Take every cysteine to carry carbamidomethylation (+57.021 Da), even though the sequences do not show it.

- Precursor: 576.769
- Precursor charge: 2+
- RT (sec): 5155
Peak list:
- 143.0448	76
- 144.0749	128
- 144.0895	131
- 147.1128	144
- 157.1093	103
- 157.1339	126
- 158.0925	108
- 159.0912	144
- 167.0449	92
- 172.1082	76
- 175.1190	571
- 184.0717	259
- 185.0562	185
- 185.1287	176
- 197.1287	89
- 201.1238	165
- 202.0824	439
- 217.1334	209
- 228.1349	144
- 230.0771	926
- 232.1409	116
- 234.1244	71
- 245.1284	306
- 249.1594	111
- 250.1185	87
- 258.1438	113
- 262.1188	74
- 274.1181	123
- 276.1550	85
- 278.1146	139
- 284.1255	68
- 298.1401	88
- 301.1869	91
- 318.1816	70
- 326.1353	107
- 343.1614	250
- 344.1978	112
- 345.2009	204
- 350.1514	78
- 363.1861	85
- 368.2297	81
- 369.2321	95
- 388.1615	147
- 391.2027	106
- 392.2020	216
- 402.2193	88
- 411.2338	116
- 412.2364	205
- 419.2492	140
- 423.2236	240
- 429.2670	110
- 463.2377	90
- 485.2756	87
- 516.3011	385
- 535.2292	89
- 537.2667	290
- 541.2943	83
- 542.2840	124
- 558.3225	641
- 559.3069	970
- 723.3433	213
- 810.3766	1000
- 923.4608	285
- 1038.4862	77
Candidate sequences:
1. NDISWNFEK - 99%
Modifications: none
Theoretical neutral mass: 1151.5247 Da
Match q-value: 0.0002
Protein: Glutathione peroxidase 1 (Gpx1, P04041)
Residues whose order the peaks leave open: none
Explained peaks: {"y1": 147.11, "W immonium": 159.09, "a2": 202.08, "b2": 230.08, "y2-H2O": 258.14, "y2": 276.16, "b3-NH3": 326.14, "b3": 343.16, "internal SWN": 388.16, "y3": 423.22, "internal SWNF": 535.23, "y4": 537.27, "y5": 723.34, "y6": 810.38, "y7": 923.46, "y8": 1038.49}

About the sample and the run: The sample under study is from Rattus norvegicus. Recorded for this sample: strain: Sprague-Dawley; material: liver; treatment: none (standard diet alone); dose: 0 mg/kg body weight; medium: standard diet; time: 12 weeks. Digestion of the proteins employed trypsin. Note that the data were acquired on Q Exactive with HCD fragmentation.